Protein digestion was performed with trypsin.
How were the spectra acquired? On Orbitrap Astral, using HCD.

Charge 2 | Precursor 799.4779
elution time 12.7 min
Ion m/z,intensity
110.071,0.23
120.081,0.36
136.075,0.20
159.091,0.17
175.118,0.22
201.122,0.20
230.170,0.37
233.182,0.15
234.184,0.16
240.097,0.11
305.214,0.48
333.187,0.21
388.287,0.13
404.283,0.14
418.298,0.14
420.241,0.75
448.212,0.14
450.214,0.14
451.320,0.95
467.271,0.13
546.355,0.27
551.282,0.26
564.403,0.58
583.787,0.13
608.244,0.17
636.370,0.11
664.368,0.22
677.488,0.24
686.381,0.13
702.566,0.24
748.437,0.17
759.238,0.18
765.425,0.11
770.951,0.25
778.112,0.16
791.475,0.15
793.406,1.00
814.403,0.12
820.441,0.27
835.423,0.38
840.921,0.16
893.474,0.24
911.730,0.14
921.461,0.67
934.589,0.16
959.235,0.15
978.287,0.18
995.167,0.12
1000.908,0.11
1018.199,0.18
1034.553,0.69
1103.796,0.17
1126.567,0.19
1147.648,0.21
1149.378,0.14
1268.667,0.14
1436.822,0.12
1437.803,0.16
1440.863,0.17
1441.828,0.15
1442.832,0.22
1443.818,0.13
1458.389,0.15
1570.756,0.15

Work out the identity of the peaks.
- 451.320: y1 +K[+304.2071]
- 564.403: y2 +L
- 677.488: y3 +L
- 934.589: y5 +EQ
- 420.241: b1 +[+304.2071]-D
- 551.282: b2 +M
- 664.368: b3 +L
- 793.406: b4 +E
- 921.461: b5 +Q
- 1034.553: b6 +L
- 1147.648: b7 +L
- 636.370: a3
- 893.474: a5
- 305.214: cleaved tag

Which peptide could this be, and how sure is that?
[+304.2071]-DMLEQLLK[+304.2071] 99%

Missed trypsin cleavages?
None were missed.

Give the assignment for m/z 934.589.
Identity of m/z 934.589: y5 - the last 5 residues (EQLLK), charge 1+.

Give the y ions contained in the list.
y1, y2, y3 and y5.

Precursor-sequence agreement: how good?
Since the calculated m/z is 799.4776, the error works out to +0.4 ppm.